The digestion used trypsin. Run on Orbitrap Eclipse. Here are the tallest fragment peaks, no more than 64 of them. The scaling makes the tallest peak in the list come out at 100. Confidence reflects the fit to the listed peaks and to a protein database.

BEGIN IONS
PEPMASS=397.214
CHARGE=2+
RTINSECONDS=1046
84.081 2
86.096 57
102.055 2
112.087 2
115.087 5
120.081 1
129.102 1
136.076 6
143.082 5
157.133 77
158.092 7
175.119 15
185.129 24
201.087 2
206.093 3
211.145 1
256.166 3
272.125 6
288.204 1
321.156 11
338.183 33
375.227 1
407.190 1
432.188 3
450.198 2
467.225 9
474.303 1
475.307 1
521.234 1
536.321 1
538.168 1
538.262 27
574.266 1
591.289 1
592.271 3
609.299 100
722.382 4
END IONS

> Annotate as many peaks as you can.
175.119 [y1], 338.183 [y2], 467.225 [y3], 538.262 [y4], 609.299 [y5], 722.382 [y6], 185.129 [b2], 256.166 [b3], 158.092 [y1-NH3], 321.156 [y2-NH3], 450.198 [y3-NH3], 521.234 [y4-NH3], 591.289 [y5-H2O], 592.271 [y5-NH3], 157.133 [a2], 115.087 [int. AA-CO], 143.082 [int. AA], 201.087 [int. AE], 272.125 [int. AAE], 86.096 [L/I immonium], 102.055 [E immonium], 112.087 [R-NH3 immonium], 136.076 [Y immonium]

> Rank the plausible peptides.
ALAAEYR, probability 0.99

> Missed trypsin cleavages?
Count: 0.

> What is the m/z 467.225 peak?
m/z 467.225 is identified as y3, representing the last 3 residues (EYR), charge 1+.

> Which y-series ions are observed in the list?
y1, y2, y3, y4, y5 and y6.

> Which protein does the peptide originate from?
14-3-3 protein (TGME49_263090, A0A125YLJ4), residues 149 to 155.